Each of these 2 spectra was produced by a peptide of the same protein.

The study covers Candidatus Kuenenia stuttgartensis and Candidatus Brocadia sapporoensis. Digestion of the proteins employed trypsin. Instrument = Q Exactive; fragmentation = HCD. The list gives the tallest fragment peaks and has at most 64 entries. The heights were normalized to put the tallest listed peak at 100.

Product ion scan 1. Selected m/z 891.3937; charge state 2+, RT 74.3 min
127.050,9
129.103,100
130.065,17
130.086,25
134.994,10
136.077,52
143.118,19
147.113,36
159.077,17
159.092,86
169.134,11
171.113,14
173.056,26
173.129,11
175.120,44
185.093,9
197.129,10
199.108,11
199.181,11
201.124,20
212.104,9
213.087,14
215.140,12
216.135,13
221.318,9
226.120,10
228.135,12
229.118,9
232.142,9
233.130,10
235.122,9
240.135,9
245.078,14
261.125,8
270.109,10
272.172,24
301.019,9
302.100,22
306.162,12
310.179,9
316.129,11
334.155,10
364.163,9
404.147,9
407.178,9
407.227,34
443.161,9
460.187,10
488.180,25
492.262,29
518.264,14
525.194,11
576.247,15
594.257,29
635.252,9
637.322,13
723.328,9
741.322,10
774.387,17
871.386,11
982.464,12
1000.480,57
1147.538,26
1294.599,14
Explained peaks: 147.113 y1 +K, 310.179 y2 +Y, 407.227 y3 +P, 637.322 y5 +TE, 774.387 y6 +H, 1000.480 y8 +PE, 1147.538 y9 +F, 1294.599 y10 +F, 173.056 b2 +GD, 302.100 b3 +E, 488.180 b4 +W, 635.252 b5 +F, 129.103 y1-18, 130.086 y1-17, 518.264 y4-18, 982.464 y8-18, 460.187 a4, 233.130 int(PY-28), 245.078 int(DE), 261.125 int(PY), 306.162 int(WF-28), 316.129 int(EW), 334.155 int(WF), 364.163 int(PEH), 594.257 int(PEHTE), 136.077 Imm-Y, 159.092 Imm-W
Call: GDEWFFPEHTEPYK, probability 90%

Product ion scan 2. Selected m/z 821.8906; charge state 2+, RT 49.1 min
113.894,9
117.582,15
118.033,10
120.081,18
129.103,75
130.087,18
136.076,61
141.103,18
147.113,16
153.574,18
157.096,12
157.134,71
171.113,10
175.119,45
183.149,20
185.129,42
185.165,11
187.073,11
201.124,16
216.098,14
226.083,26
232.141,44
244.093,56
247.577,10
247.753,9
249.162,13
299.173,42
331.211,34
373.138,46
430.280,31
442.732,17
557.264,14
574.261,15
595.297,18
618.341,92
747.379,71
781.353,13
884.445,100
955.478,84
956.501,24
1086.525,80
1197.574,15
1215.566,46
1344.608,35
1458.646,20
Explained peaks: 175.119 y1 +R, 232.141 y2 +G, 331.211 y3 +V, 430.280 y4 +V, 618.341 y6 +GM, 747.379 y7 +E, 884.445 y8 +H, 955.478 y9 +A, 1086.525 y10 +M, 1215.566 y11 +E, 1344.608 y12 +E, 1458.646 y13 +N, 185.129 b2 +AL, 299.173 b3 +N, 557.264 b5 +EE, 157.134 a2, 129.103 int(VG-28), 157.096 int(VG), 187.073 int(EG), 216.098 int(NE-28), 226.083 int(NE-18), 244.093 int(NE), 373.138 int(NEE)
Call: ALNEEMAHEGMVVGR, probability 99%

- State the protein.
  Cytochrome c family protein (KsCSTR_29640, Q1Q5N8, Kuenenia stuttgartiensis).

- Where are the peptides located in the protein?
  ALNEEMAHEGMVVGR (136-150), GDEWFFPEHTEPYK (332-345).

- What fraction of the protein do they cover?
  They cover 8% of the protein, 29 of its 363 residues.